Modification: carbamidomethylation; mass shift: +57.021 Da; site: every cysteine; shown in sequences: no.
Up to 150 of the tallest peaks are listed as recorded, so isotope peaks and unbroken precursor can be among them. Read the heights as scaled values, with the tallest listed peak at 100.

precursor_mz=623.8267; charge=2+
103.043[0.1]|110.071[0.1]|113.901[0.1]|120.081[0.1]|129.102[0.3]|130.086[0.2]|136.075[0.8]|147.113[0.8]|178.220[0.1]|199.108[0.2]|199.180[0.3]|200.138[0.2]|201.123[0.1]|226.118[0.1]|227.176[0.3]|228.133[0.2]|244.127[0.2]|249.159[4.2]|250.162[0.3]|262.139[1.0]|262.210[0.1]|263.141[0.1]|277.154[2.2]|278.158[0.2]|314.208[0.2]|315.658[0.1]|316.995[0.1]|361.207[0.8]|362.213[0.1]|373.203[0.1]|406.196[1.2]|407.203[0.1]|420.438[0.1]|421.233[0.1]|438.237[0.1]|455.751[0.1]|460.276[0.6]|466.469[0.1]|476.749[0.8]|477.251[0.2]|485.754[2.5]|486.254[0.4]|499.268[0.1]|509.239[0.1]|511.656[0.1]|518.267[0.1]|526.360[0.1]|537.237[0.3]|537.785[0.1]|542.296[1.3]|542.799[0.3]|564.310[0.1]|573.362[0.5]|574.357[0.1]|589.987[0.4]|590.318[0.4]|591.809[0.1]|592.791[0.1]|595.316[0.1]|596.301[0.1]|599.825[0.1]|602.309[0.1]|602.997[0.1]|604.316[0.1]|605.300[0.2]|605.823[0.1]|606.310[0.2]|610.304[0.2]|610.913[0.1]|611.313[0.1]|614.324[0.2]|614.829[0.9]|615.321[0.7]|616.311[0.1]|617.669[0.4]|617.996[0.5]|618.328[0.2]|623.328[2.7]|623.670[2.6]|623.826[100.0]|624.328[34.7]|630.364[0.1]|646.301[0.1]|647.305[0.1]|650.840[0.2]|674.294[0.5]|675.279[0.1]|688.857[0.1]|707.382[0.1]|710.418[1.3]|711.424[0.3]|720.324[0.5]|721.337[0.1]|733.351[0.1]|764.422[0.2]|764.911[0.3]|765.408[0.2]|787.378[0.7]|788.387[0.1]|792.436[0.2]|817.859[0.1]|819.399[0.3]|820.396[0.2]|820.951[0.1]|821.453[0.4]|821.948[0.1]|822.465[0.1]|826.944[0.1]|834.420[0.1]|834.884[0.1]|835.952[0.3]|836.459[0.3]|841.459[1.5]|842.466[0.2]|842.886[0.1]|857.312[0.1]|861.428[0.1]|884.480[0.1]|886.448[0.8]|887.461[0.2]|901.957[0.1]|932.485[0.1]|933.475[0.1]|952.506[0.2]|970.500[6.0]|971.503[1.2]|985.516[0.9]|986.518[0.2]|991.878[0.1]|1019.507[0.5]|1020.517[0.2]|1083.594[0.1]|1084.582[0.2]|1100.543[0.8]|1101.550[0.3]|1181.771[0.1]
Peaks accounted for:
147.113  y1
262.139  y2
361.207  y3
460.276  y4
573.362  y5
710.418  y6
841.459  y7
421.233  y7 2+
970.500  y8
485.754  y8 2+
1083.594  y9
542.296  y9 2+
277.154  b2
406.196  b3
537.237  b4
674.294  b5
787.378  b6
886.448  b7
985.516  b8
1100.543  b9
129.102  y1-H2O
130.086  y1-NH3
244.127  y2-H2O
476.749  y8-H2O 2+
249.159  a2
509.239  a4
646.301  a5
623.826  precursor 2+
110.071  imm H
136.075  imm Y
250.162  a2 iso1
263.141  y2 iso1
278.158  b2 iso1
362.213  y3 iso1
407.203  b3 iso1
477.251  y8-H2O 2+ iso1
486.254  y8 2+ iso1
542.799  y9 2+ iso1
624.328  precursor 2+ iso1
647.305  a5 iso1
711.424  y6 iso1
788.387  b6 iso1
842.466  y7 iso1
971.503  y8 iso1
986.518  b8 iso1
1101.550  b9 iso1
Ranked matches:
- YIEMHIVVDK [almost certain, 99%]
Modifications: none
Chemical formula: C57H91N13O16S
Error: -3.1 ppm
Residues the ladder does not order: none

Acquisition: Spectra were acquired by HCD fragmentation. The sample consists of synthetic peptides.